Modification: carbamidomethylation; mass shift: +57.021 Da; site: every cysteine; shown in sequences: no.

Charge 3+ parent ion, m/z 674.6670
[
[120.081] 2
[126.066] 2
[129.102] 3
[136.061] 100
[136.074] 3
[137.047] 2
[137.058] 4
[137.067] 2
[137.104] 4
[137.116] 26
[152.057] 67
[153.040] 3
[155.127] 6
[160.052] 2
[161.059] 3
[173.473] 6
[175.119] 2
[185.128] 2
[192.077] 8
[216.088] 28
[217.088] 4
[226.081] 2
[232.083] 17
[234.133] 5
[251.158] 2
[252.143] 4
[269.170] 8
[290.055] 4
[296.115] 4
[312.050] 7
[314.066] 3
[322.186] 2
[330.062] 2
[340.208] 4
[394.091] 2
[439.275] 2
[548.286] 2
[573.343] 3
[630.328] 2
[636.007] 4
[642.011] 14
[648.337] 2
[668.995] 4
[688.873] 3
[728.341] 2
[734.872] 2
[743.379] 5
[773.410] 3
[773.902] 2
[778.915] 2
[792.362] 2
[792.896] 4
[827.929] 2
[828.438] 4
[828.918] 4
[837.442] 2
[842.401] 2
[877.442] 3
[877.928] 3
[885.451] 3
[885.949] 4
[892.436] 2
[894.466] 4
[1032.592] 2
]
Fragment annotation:
- 155.127: y1 +K[+8.0142]
- 269.170: y2 +N
- 340.208: y3 +A
- 439.275: y4 +V
- 1032.592: y9
- 573.343: y10++ +I
- 251.158: b2 +K[+8.0142]N
- 728.341: b12++
- 792.362: b13++ +Q
- 137.116: y1-H2O
- 252.143: y2-NH3
- 773.410: y14-H3PO4++
- 837.442: y15-H3PO4++
- 894.466: y16-H3PO4++
- 234.133: b2-NH3
- 892.436: b8-H3PO4
- 743.379: b13-H3PO4++
- 828.438: b15-H3PO4++
- 885.451: b16-H3PO4++
- 642.011: prec-H3PO4+++
- 668.995: prec-NH3+++
- 773.902: y14-H3PO4++ 13C
- 885.949: b16-H3PO4++ 13C
Peptide candidates:
  K[+8.0142]NQS[+79.9663]SEDILR[+10.0083]DAQVANK[+8.0142]: possible, 60%
  K[+8.0142]NQSS[+79.9663]EDILR[+10.0083]DAQVANK[+8.0142]: unlikely, 35%
Protein match: Apoptosis-stimulating of p53 protein 2 (TP53BP2, Q13625) | Taxon: Homo sapiens | Precursor neutral mass: 2020.979 Da

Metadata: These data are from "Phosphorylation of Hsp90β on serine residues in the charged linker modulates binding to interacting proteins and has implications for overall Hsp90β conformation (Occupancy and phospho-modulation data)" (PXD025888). Origin (species): Homo sapiens. What were the spectra measured on? Orbitrap Fusion.